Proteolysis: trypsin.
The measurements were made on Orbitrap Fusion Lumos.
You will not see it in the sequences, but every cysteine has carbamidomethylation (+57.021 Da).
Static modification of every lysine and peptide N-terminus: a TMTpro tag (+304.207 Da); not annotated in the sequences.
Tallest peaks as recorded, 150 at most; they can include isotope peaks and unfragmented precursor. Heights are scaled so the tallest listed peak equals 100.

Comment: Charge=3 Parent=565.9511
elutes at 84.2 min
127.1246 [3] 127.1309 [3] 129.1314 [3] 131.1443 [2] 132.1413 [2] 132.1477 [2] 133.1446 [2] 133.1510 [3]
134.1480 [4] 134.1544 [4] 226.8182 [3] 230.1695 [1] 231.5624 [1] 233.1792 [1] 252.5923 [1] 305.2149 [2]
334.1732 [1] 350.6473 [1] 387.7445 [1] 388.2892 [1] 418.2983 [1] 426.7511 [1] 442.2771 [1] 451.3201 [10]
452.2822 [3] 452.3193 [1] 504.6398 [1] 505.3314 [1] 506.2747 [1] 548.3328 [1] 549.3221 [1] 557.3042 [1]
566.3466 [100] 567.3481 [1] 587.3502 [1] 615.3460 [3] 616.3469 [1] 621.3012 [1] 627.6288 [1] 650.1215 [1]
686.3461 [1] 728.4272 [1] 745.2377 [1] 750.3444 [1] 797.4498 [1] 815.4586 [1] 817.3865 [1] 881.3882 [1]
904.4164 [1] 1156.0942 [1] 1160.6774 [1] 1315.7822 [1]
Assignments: y4 (506.27), y5 (621.30), y6 (750.34), y7 (881.39), b1 (452.28), b2 (615.35), b3 (728.43), b4 (815.46), y4-CH4SO (442.28), y5-CH4SO (557.30), y6-CH4SO (686.35), y7-CH4SO (817.39), y8-CH4SO (904.42), b4-H2O (797.45), a2 (587.35), whole tag (305.21), tag reporter (127.12), tag reporter (127.13), tag reporter (129.13), tag reporter (131.14), tag reporter (132.14), tag reporter (132.15), tag reporter (133.14), tag reporter (133.15), tag reporter (134.15), tag reporter (134.15), b2 13C (616.35)
What it could be: {"FYLSMEDALM[Oxidation]R": "99%"}
Chemical formula: C69[13C]7H119N15[15N]2O22S2 | Share of listed intensity explained: 27% | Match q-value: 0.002 | Order not fixed by the main ion series: A8-R11